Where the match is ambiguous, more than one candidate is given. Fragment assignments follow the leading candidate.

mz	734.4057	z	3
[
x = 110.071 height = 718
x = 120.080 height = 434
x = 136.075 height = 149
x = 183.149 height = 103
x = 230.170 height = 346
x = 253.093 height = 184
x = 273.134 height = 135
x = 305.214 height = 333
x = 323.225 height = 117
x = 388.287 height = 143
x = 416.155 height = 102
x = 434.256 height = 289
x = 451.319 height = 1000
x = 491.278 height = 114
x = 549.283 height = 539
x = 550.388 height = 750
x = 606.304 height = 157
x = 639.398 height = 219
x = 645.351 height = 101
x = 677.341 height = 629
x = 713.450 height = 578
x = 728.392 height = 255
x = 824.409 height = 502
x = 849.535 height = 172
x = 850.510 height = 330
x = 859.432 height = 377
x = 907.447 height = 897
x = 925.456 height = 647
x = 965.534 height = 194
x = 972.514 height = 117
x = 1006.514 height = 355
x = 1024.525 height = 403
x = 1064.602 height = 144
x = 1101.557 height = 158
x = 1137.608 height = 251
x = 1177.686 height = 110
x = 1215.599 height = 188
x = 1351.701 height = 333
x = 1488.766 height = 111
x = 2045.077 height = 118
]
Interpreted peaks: 451.319 -> y1, 550.388 -> y2, 713.450 -> y3, 850.510 -> y4, 965.534 -> y5, 1064.602 -> y6, 1177.686 -> y7, 434.256 -> b1, 549.283 -> b2, 606.304 -> b3, 677.341 -> b4, 824.409 -> b5, 925.456 -> b6, 1024.525 -> b7, 1137.608 -> b8, 1351.701 -> b10, 1488.766 -> b11, 907.447 -> b6-H2O, 1006.514 -> b7-H2O, 253.093 -> int(DH), 416.155 -> int(DHY), 110.071 -> imm H, 120.080 -> imm F, 136.075 -> imm Y, 305.214 -> intact tag
Sequence: [TMTpro]-EN[Deamidated]GAFTVLVDHYVK[TMTpro] (0.99)
Mass error: -3.3 ppm
Intensity explained: 79%
Cleavages seen: 13 of 13
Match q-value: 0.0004
Species: Mus musculus

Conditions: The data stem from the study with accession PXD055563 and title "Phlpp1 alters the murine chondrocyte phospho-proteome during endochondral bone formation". The sample was sourced from Mus musculus. Sample details: material: chondrocytes; extract: total protein (unenriched); fraction: 03. The peptides result from digestion with trypsin. Acquisition instrument: Orbitrap Fusion Lumos.